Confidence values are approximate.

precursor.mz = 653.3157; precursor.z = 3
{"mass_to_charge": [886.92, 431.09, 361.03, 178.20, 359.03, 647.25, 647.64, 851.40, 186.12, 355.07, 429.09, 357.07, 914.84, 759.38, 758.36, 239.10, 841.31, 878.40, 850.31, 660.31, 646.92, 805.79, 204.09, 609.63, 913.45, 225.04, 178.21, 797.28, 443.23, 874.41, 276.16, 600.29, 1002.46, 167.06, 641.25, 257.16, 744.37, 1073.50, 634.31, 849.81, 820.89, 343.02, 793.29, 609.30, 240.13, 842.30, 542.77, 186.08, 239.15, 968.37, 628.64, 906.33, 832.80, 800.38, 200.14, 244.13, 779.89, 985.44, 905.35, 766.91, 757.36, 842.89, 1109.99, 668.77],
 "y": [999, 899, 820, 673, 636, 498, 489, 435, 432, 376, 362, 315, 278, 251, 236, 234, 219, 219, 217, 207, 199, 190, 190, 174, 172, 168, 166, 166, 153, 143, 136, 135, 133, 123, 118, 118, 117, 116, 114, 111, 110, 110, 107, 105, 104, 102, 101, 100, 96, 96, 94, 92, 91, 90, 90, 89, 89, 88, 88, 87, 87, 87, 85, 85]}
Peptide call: GKAGEAQDKAQDVGRDAQN - 0.99
Molecular formula: C77H128N28O32; Mass error: +0.2 ppm; Bonds covered: 11 of 18; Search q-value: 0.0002
Identified fragments: 660.31: y6; 759.38: y7; 874.41: y8; 1002.46: y9; 1073.50: y10; 758.36: y14^2+; 851.40: y16^2+; 886.92: y17^2+; 634.31: y18^3+; 186.12: b2; 257.16: b3; 443.23: b5; 757.36: b8; 542.77: b11^2+; 600.29: b12^2+; 913.45: b18^2+; 985.44: y9-NH3; 842.89: y16-NH3^2+; 878.40: y17-NH3^2+; 239.15: b3-H2O; 240.13: b3-NH3; 647.64: precursor-NH3^3+

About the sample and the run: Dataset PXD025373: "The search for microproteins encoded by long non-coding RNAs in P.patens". The sample was taken from Physcomitrium patens. Conditions of this sample: material: gametophore; extract: endogenous peptides. Enzyme: none (no digestion step). Instrument used: Q Exactive HF. Fragmentation used: HCD.